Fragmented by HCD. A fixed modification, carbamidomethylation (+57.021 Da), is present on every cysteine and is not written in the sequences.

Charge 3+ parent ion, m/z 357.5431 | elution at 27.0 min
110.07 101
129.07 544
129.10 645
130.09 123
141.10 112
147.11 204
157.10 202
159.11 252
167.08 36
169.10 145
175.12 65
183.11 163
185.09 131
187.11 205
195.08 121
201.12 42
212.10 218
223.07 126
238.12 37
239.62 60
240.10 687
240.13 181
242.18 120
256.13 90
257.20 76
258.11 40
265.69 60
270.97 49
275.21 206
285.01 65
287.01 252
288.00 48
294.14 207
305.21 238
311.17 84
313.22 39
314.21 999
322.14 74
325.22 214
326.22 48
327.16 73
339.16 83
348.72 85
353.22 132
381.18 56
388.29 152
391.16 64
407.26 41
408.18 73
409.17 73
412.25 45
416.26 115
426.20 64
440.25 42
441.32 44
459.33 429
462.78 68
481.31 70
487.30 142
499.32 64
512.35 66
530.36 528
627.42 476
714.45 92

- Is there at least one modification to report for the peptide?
  No, nothing to report.

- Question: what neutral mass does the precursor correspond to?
  Evaluating 3 × (m/z − 1.00728) gives 1069.607 Da.

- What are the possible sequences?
  EQVSPAAIKK, secure

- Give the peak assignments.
  y1 147.11
y2 275.21
y3 388.29
y4 459.33
y5 530.36
y5(2+) 265.69
y6 627.42
y6(2+) 314.21
y7 714.45
y8(2+) 407.26
b2 258.11
y1-H2O 129.10
y1-NH3 130.09
y2-H2O 257.20
y4-H2O 441.32
y7-H2O(2+) 348.72
y9-NH3(2+) 462.78
b2-H2O 240.10
b3-H2O 339.16
b4-H2O 426.20
internal PA-CO 141.10
internal SP-CO 157.10
internal VS-CO 159.11
internal SP-H2O 167.08
internal PA 169.10
internal SP 185.09
internal VS 187.11
internal SPA-H2O 238.12
internal PAA 240.13
internal IK 242.18
internal SPA 256.13
internal AIK 313.22
internal SPAA 327.16
internal PAAI 353.22
internal PAAIK 481.31

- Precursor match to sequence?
  The m/z calculates to 357.5450, so the error is -5.3 ppm.

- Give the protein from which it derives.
  Pyrroline-5-carboxylate reductase 1, mitochondrial (PYCR1, P32322), residues 275 to 284.